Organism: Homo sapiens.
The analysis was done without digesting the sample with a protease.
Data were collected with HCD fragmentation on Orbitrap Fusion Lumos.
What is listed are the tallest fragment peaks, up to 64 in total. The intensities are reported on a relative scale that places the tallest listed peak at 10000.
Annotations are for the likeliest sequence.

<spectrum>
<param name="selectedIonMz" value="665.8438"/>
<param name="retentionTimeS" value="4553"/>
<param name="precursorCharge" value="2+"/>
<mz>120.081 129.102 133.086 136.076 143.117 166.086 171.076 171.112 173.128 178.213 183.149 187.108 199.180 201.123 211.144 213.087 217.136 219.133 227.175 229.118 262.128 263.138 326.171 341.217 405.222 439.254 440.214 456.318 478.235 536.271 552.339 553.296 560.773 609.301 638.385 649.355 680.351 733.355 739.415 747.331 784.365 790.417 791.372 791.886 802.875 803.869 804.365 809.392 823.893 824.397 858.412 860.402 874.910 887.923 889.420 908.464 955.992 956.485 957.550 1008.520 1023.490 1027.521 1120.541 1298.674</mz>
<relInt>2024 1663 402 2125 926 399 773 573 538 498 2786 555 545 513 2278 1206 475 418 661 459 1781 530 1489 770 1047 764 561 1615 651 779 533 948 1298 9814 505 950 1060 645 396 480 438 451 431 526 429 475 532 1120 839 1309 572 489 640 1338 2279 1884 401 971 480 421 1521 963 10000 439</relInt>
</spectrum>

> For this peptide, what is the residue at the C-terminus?
It is phenylalanine (F).

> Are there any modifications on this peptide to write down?
No, nothing to report.

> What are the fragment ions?
y9 (1120.541), y10++ (609.301), a2 (183.149), b2 (211.144), immonium F (120.081), y7 (908.464), y8 (1023.490), y9++ (560.773), PD internal (213.087), y6 (809.392), y5 (680.351), y2 (263.138), VE-CO internal (201.123), VE internal (229.118), y1 (166.086)

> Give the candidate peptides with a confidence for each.
LPPDVEFNRPF [99%]

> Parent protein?
Alpha-1-antiproteinase (SERPINA1, P34955, Bos taurus), residues 382 to 392.

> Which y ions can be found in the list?
y1, y2, y5, y6, y7, y8, y9 and y10.